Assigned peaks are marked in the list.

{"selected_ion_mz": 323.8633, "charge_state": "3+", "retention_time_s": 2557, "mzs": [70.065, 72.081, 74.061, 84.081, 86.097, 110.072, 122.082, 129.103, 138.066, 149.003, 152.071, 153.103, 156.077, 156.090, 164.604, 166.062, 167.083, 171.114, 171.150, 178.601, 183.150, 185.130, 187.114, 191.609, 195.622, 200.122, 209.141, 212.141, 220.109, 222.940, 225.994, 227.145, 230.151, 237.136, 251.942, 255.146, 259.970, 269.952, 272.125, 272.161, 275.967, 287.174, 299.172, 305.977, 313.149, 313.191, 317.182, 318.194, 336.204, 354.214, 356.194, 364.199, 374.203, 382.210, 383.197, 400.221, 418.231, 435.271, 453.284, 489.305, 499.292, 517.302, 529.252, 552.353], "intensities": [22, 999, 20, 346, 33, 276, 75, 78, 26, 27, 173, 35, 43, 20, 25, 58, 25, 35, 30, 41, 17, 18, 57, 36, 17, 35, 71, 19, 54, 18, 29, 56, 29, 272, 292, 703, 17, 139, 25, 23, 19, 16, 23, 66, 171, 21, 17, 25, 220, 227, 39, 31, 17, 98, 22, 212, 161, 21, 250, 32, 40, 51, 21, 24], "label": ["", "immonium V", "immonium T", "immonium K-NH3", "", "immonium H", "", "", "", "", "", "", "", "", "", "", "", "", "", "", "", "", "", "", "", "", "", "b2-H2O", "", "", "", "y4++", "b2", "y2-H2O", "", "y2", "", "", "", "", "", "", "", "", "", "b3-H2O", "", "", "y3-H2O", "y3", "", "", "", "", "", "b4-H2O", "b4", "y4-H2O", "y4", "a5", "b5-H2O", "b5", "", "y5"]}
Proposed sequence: KTTSVVVHV (0.99)
Calculated mass: 968.5655 Da; Error: +2.7 ppm; Explained intensity: 65%; Backbone bonds with an ion: 5 of 8; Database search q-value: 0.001; Source protein: Hemicentin-1 (HMCN1, Q96RW7); Taxon: Homo sapiens; Stretches of unproven order: K1-T2, T3-S4, H8-V9

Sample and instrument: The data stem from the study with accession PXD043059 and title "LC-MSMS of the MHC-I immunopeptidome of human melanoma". Species of origin: Homo sapiens. Sample conditions: extract: MHC class I immunoprecipitated peptides. The experiment did not involve protease digestion of the sample. What were the spectra measured on? orbitrap.